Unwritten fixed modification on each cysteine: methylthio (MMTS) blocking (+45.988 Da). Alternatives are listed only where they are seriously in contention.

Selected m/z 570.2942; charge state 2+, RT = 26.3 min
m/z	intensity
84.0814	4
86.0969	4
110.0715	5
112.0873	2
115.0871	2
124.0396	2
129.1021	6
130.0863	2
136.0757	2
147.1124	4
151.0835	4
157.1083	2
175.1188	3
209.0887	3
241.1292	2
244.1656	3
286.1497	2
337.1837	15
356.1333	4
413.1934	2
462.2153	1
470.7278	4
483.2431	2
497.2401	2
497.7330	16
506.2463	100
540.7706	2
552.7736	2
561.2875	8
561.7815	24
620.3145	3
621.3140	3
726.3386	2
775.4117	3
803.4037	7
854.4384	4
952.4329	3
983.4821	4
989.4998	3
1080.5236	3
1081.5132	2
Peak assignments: 147.1124 (y(1)), 854.4384 (y(7)), 983.4821 (y(8)), 286.1497 (b(2)), 413.1934 (b(6)^2), 497.2401 (b(8)^2), 129.1021 (y(1)-18), 130.0863 (y(1)-17), 483.2431 (y(8)-18^2), 561.2875 (parent-18^2), 561.7815 (parent-17^2), 84.0814 (K-17 immonium), 86.0969 (L/I immonium), 112.0873 (R-17 immonium)
Leading candidate: REFIQEPAK with a sodium ion in place of a proton (+21.982 Da) (unlocalised) [0.50]; alternatively other [0.50]
Precursor neutral mass: 1138.574 Da

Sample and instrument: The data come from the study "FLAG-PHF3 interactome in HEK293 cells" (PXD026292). The sample derives from Homo sapiens. Protein digestion was performed with trypsin. Acquired on Q Exactive with HCD.